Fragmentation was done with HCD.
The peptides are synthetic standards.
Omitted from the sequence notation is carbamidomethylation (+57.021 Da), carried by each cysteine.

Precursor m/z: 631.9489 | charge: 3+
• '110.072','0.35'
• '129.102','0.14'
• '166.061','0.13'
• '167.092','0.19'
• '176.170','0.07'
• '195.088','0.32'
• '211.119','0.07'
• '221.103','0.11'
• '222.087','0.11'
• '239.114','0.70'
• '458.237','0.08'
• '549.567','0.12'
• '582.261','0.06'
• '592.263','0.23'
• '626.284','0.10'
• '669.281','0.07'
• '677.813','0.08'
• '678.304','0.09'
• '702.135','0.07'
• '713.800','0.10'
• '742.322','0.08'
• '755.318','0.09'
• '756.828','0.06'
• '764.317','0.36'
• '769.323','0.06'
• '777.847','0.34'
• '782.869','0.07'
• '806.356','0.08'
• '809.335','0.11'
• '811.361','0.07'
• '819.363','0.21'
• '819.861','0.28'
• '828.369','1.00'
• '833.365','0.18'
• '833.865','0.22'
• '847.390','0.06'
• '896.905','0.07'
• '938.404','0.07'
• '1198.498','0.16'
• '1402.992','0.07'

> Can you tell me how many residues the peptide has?
Length: 15 residues.

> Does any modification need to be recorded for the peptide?
No, none to report.

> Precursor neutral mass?
The expression (m/z − 1.00728) × 3 evaluates to 1892.825 Da.

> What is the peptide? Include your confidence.
1. THTAERPYECRECGK (99%)

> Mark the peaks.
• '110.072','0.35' Imm-H
• '129.102','0.14' y1-H2O
• '166.061','0.13' none
• '167.092','0.19' none
• '176.170','0.07' none
• '195.088','0.32' none
• '211.119','0.07' a2
• '221.103','0.11' b2-H2O
• '222.087','0.11' none
• '239.114','0.70' b2
• '458.237','0.08' internal-TAER
• '549.567','0.12' none
• '582.261','0.06' none
• '592.263','0.23' none
• '626.284','0.10' p-NH3³⁺
• '669.281','0.07' y10-NH3²⁺
• '677.813','0.08' y10²⁺
• '678.304','0.09' none
• '702.135','0.07' none
• '713.800','0.10' none
• '742.322','0.08' y11²⁺
• '755.318','0.09' none
• '756.828','0.06' b12-H2O²⁺
• '764.317','0.36' none
• '769.323','0.06' y12-NH3²⁺
• '777.847','0.34' y12²⁺
• '782.869','0.07' none
• '806.356','0.08' none
• '809.335','0.11' y6
• '811.361','0.07' none
• '819.363','0.21' y13-H2O²⁺
• '819.861','0.28' y13-NH3²⁺
• '828.369','1.00' y13²⁺
• '833.365','0.18' none
• '833.865','0.22' none
• '847.390','0.06' none
• '896.905','0.07' y14²⁺
• '938.404','0.07' none
• '1198.498','0.16' y9
• '1402.992','0.07' none

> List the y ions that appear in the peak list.
y6, y9, y10, y11, y12, y13 and y14.

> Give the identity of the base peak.
m/z: 828.369 | Ion: y13²⁺ | Description: the last 13 residues (TAERPYECRECGK), charge 2+

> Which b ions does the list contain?
b2.